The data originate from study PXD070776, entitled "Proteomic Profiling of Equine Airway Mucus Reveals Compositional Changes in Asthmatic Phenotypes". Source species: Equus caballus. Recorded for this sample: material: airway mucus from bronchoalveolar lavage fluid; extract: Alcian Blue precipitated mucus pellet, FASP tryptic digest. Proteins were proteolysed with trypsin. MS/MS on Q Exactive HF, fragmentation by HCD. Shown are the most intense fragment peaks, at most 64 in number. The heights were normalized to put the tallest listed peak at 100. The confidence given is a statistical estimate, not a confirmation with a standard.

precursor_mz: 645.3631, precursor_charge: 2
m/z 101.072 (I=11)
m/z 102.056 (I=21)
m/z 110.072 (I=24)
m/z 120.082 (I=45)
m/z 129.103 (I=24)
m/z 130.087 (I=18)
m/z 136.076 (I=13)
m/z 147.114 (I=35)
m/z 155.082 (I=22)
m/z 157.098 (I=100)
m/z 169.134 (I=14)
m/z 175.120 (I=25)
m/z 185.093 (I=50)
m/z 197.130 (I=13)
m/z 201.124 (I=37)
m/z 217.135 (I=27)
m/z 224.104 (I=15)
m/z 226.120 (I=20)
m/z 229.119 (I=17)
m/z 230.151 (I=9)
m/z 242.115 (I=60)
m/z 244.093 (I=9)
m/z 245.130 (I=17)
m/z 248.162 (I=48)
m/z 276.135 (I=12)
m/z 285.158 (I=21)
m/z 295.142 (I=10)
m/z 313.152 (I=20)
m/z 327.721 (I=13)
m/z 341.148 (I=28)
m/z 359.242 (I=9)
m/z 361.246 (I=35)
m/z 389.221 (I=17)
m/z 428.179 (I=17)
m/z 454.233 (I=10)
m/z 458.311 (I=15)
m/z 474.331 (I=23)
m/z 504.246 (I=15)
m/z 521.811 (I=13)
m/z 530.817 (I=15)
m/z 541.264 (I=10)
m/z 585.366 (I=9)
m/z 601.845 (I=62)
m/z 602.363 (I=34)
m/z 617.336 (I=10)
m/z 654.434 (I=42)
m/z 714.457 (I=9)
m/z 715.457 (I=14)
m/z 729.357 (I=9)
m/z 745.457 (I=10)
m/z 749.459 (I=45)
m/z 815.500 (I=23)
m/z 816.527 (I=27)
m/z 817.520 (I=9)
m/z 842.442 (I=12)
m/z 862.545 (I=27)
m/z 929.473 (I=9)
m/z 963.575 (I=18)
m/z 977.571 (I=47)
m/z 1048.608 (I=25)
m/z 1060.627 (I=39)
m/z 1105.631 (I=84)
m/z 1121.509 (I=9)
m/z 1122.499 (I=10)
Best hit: SPGADLFQILTK
Match probability: 99%
Other candidates: -
Modified residues: none | Molecular formula: C59H96N14O18 | Calculated mass: 1288.7027 Da | Mass error: +6.9 ppm | Intensity explained: 68% | Backbone bonds with an ion: 10 of 11 | Source protein: Triokinase/FMN cyclase (TKFC, A0A9L0T180) | Location: 511-522 | Organism: Equus caballus | Residues whose order the peaks leave open: F7-Q8
Ion assignments:
m/z 101.07: immonium Q
m/z 120.08: immonium F
m/z 129.10: y1-H2O
m/z 130.09: y1-NH3
m/z 147.11: y1
m/z 155.08: PG internal
m/z 157.10: a2
m/z 185.09: b2
m/z 201.12: DL-CO internal
m/z 224.10: b3-H2O
m/z 226.12: PGA internal
m/z 229.12: DL internal
m/z 230.15: y2-H2O
m/z 242.12: b3
m/z 244.09: GAD internal
m/z 248.16: y2
m/z 276.14: FQ internal
m/z 285.16: a4
m/z 295.14: b4-H2O
m/z 313.15: b4
m/z 341.15: PGAD internal
m/z 361.25: y3
m/z 389.22: LFQ internal
m/z 428.18: b5
m/z 454.23: PGADL internal
m/z 474.33: y4
m/z 504.25: DLFQ internal
m/z 541.26: b6
m/z 585.37: y5-NH3
m/z 601.85: y11^2
m/z 749.46: y6
m/z 862.55: y7
m/z 929.47: b9
m/z 977.57: y8
m/z 1048.61: y9
m/z 1105.63: y10